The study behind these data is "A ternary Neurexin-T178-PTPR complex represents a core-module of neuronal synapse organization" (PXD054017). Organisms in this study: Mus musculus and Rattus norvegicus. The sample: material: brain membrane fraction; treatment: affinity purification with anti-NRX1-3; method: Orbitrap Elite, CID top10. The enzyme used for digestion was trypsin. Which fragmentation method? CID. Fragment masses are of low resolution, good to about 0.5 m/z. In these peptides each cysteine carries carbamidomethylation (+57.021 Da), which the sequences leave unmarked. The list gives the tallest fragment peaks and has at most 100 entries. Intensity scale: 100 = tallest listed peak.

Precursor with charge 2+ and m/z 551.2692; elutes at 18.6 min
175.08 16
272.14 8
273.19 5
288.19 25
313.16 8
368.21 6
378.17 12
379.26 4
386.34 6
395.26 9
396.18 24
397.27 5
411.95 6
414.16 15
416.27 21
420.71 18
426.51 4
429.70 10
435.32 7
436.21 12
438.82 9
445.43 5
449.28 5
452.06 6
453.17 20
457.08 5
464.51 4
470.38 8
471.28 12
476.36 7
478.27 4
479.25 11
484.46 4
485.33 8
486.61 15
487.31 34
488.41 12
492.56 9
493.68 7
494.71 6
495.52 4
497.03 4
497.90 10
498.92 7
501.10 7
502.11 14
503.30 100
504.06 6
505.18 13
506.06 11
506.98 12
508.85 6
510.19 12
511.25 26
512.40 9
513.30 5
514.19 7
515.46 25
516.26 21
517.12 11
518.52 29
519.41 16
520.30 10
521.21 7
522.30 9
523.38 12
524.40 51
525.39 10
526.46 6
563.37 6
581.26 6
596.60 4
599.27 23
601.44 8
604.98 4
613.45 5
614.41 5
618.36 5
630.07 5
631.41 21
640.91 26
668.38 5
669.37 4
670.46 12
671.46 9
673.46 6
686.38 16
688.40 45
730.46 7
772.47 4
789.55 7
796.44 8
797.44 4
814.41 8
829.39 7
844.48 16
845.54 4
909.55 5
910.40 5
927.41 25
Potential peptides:
  (-17.03)-QNSTGQSQIR: 0.99
Modified residues: cyclisation to pyroglutamate on the N-terminus; Elemental formula: C43H72N16O18; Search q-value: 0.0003; Stretches of unproven order: Q1-N2
Fragment annotation: y1 = 175.08, y2 = 288.19, b3 = 313.16, y7(2+) = 395.26, b4-H2O = 396.18, b4 = 414.16, y3 = 416.27, y8(2+) = 438.82, b5-H2O = 453.17, b5 = 471.28, y4-H2O = 485.33, y4 = 503.30, b6-H2O = 581.26, b6 = 599.27, y5-H2O = 613.45, y5 = 631.41, b7 = 686.38, y6 = 688.40, y7-NH3 = 772.47, b8 = 814.41, b9-NH3 = 910.40, b9 = 927.41